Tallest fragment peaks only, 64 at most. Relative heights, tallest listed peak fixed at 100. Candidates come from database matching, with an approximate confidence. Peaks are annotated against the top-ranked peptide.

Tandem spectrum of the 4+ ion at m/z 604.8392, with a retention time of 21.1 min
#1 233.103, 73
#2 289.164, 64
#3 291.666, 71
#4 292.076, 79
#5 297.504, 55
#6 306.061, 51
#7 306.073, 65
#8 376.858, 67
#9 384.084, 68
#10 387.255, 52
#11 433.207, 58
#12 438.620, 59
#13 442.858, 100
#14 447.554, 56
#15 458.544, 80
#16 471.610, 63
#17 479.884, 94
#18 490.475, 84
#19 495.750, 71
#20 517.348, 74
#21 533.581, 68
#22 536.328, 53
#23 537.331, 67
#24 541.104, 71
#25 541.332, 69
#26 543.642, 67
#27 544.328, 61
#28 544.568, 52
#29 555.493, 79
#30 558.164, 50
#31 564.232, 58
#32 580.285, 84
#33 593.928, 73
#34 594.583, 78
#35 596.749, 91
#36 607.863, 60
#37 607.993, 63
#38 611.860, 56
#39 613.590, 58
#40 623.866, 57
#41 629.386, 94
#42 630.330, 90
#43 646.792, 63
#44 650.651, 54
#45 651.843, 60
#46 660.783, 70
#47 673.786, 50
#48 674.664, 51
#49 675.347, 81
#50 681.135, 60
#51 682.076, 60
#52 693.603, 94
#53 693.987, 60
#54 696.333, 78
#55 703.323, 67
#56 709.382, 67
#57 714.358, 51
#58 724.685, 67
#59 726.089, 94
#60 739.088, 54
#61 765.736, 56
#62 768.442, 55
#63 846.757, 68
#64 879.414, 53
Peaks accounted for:
- y6(2+), 387.255
- y4, 517.348
- y9(2+), 537.331
- b12(2+), 580.285
- y11(2+), 629.386
- y22(3+), 768.442
Candidate sequences:
#1 (ac)-AEMGSKGVTAGKIASNVQKKLTR (about even)

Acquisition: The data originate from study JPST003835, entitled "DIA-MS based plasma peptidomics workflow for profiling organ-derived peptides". Sampled organism(s): Mus musculus. Conditions of this sample: material: muscle; extract: endogenous peptide extract. Measurement was carried out with no protease digestion. The instrument was timsTOF HT.